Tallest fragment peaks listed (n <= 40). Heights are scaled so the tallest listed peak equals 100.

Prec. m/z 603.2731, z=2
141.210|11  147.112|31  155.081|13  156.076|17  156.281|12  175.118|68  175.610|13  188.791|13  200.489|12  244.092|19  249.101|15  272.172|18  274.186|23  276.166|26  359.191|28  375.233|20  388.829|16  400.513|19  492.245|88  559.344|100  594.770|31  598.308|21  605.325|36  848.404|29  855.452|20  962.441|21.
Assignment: GGENNEISETR (prob. 99%)
PTMs: none | Precursor mass error: -0.3 ppm | Explained intensity: 44% | Backbone bonds with an ion: 6 of 10 | Protein: Phosphatidylinositol N-acetylglucosaminyltransferase subunit A (PIGA, P37287) | Organism: Homo sapiens | Measured neutral mass: 1204.532 Da
Assigned peaks: 175.118: y1 | 276.166: y2 | 492.245: y4 | 605.325: y5 | 848.404: y7 | 962.441: y8 | 244.092: b3 | 594.770: precursor-NH3^2

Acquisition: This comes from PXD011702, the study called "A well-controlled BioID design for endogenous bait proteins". The sample was prepared from Homo sapiens. Sample details: strain: HCT116; material: cells; treatment: doxorubicin and biotin; dose: doxorubicin 1 µM; biotin 50 µM; time: 24 h; medium: McCoy's 5A with dialyzed FBS; extract: streptavidin enrichment of biotinylated proteins. The digestion used trypsin. Instrument used: Q Exactive. These are deconvoluted peaks, so an ion of higher charge, the precursor included, can appear at its 1+ m/z.